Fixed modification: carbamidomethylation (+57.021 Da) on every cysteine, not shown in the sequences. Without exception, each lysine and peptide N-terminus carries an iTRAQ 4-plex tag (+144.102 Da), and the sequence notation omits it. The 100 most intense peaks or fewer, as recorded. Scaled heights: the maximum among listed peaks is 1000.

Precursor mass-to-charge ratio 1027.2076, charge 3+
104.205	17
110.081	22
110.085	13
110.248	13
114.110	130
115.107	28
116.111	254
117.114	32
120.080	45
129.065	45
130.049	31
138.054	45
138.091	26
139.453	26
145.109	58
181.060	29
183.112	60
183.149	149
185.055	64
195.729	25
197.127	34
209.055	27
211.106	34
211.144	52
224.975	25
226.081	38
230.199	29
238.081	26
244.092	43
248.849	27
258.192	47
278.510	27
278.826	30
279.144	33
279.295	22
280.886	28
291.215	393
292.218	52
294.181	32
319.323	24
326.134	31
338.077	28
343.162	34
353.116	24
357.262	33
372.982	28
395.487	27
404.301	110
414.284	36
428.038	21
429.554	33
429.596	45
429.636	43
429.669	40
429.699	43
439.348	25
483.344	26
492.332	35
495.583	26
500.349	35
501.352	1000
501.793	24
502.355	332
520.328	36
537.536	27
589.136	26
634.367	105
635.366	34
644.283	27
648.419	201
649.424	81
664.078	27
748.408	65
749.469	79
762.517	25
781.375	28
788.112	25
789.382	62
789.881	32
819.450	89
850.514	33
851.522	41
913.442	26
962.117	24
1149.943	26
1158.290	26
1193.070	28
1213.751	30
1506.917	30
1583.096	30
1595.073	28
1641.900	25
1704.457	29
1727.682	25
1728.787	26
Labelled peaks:
mz,ion
114.110,reporter ion
115.107,reporter ion
116.111,reporter ion
117.114,reporter ion
120.080,imm F
145.109,tag ion
183.149,PI-CO internal
211.144,PI internal
226.081,NE-H2O internal
230.199,a1
244.092,NE internal
258.192,b1
291.215,y1
292.218,y1 iso1
343.162,NEV internal
357.262,b2
404.301,y2
483.344,y3-H2O
492.332,a3
501.352,y3
502.355,y3 iso1
520.328,b3
634.367,b4
635.366,b4 iso1
648.419,y4
649.424,y4 iso1
748.408,b5
749.469,y5
819.450,b6
850.514,y6
Rank 1: IVYNNADGTEINEVEVDPITTFPLK, 0.99
Modified residues: only the fixed ones | Molecular formula: C133[13C]6H219N31[15N]2O45 | Calculated mass: 3078.6005 Da | Precursor error: +0.2 ppm | Explained intensity: 65% | Cleavages seen: 12 of 24 | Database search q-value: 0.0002 | Protein match: Collagen alpha-1(XIV) chain (COL14A1, Q05707) | Location: 567-591 | Neutral mass: 3078.601 Da

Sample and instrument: Sample species: Homo sapiens. Sample details: material: brain vessel tissue; groups in itraq mix: control and three intracranial aneurysm subgroups (pooled). The peptides come from proteins digested with trypsin. Instrument: LTQ Orbitrap, HCD.